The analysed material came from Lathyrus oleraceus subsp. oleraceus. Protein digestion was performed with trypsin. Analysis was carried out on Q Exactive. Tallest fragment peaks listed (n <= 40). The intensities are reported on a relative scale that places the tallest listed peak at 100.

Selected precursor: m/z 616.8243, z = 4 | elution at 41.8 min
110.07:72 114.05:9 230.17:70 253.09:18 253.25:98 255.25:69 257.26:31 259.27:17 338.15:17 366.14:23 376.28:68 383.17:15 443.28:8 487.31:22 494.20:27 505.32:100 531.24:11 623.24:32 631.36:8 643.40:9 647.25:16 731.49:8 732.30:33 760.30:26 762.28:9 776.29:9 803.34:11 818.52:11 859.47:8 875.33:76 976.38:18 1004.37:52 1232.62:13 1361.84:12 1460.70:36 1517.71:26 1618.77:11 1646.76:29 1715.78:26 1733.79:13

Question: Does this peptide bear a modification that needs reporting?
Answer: Yes, it is modified: acetylation on the N-terminus, a TMT 6/10/11-plex tag on K10 and a TMT 6/10/11-plex tag on K17.

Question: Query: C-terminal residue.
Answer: K, lysine.

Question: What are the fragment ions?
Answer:
| m/z | ion |
|---|---|
| 110.07 | imm(H) |
| 114.05 | b1 |
| 230.17 | tag ion |
| 253.09 | internal-DH |
| 338.15 | a3 |
| 366.14 | b3 |
| 376.28 | y1 |
| 487.31 | y2-H2O |
| 494.20 | b4 |
| 505.32 | y2 |
| 623.24 | b5 |
| 631.36 | internal-K[TMT6plex]GES |
| 643.40 | internal-EVK[TMT6plex]G |
| 731.49 | y4 |
| 732.30 | a6 |
| 760.30 | b6 |
| 818.52 | y5 |
| 875.33 | b7 |
| 976.38 | a8 |
| 1004.37 | b8 |
| 1361.84 | y8 |
| 1460.70 | b10 |
| 1517.71 | b11 |
| 1618.77 | a12 |
| 1646.76 | b12 |
| 1715.78 | b13-H2O |
| 1733.79 | b13 |

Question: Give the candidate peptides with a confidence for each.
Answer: [Acetyl]-ADHQEHDEVK[TMT6plex]GESLLEK[TMT6plex]
ID confidence: 99%

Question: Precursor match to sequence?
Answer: The calculated m/z comes out at 616.8235, for an error of +1.4 ppm.

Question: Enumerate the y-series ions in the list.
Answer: y1, y2, y4, y5 and y8.

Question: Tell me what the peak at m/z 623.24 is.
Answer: m/z 623.24 corresponds to b5, i.e. the first 5 residues (ADHQE), charge 1+.